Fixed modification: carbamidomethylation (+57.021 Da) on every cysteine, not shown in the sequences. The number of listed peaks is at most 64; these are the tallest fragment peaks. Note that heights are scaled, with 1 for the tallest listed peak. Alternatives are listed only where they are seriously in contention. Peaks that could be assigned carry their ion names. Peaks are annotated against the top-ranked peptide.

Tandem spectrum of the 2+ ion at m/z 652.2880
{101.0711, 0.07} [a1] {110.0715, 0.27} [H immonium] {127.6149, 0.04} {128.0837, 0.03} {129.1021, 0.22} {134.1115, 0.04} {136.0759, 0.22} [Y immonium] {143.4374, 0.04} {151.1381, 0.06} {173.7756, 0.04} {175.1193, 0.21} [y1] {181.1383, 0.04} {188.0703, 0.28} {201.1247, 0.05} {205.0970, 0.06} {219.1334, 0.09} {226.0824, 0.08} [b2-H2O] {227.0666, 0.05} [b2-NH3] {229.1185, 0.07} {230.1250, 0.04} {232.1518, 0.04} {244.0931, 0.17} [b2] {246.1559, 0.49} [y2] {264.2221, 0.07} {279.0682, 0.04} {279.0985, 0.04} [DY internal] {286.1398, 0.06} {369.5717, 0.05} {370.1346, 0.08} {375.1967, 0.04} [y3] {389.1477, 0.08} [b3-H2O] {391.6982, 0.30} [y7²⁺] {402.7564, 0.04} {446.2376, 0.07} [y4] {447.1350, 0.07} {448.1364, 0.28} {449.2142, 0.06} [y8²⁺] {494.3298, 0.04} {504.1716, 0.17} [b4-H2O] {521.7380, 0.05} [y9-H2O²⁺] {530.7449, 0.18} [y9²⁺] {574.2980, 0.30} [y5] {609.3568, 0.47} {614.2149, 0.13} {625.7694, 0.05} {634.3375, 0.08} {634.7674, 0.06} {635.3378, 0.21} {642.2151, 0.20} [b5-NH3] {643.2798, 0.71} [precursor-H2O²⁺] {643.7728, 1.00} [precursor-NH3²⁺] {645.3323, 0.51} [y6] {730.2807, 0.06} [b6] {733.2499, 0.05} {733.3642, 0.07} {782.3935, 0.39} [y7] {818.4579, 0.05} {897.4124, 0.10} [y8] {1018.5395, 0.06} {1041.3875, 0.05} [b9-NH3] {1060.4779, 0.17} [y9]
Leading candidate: QDYDHAQAEAR (99%)
Modifications: none
Mass error: +2.0 ppm
Bonds covered: 9 of 10
Protein: Reticulocalbin-1 (RCN1, Q15293)
Species: Homo sapiens
Observed mass: 1302.561 Da
Order taken from the database: Q1-D2

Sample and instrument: Source organism: Homo sapiens. Recorded for this sample: strain: HCA2-hTert; material: primary fibroblasts; genotype: wild type; treatment: heavy SILAC labeling (13C6 Arg, 13C6 Lys); time: 4 days of labeling; medium: SILAC MEM with 15% dialyzed FBS; setting: confluent quiescent culture; fraction: 2. MS/MS fragmentation: HCD.